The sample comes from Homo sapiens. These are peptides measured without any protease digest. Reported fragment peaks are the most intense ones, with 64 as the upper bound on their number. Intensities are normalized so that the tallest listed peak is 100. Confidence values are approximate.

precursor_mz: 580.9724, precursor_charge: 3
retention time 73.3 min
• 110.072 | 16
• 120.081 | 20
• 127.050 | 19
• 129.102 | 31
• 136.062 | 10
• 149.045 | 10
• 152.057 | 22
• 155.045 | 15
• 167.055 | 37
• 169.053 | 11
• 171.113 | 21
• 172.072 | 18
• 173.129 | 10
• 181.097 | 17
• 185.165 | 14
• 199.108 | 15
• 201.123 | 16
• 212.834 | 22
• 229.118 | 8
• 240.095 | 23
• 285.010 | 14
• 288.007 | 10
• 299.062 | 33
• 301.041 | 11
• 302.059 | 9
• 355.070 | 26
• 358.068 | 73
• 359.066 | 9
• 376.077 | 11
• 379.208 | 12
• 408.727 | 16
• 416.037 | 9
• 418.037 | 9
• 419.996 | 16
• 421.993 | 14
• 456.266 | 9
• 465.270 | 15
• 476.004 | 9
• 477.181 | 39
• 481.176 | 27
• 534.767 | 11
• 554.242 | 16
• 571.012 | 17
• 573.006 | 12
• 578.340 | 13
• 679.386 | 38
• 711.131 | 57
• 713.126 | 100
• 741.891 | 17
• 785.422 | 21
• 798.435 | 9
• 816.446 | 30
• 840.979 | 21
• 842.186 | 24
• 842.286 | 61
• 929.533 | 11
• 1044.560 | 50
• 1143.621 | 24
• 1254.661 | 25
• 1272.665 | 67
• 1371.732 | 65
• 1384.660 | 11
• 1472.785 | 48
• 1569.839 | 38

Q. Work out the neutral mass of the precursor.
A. 1739.895 Da, found by subtracting 1.00728 from the m/z and multiplying the difference by 3.

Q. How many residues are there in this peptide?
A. 16 amino acid residues.

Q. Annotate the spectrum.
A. y3 (379.208) | y5 (578.340) | y6 (679.386) | y7 (816.446) | y7^2+ (408.727) | y8 (929.533) | y8^2+ (465.270) | y9 (1044.560) | y10 (1143.621) | y11 (1272.665) | y12 (1371.732) | y13 (1472.785) | y14 (1569.839) | y14^2+ (785.422) | b2 (172.072) | y7-18 (798.435) | y8-18^2+ (456.266) | y11-18 (1254.661) | b2-17 (155.045) | imm. H (110.072) | imm. F (120.081)

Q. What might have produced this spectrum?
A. GNPTVEVDLHTAKGRF
Posterior probability: 99%
Could also be: n/a

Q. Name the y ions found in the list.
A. y3, y5, y6, y7, y8, y9, y10, y11, y12, y13 and y14.

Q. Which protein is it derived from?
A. Beta-enolase (ENO3, P13929), residues 16 to 31.

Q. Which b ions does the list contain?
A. b2.

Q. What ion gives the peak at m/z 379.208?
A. m/z 379.208 represents y3, namely the last 3 residues (GRF), charge 1+.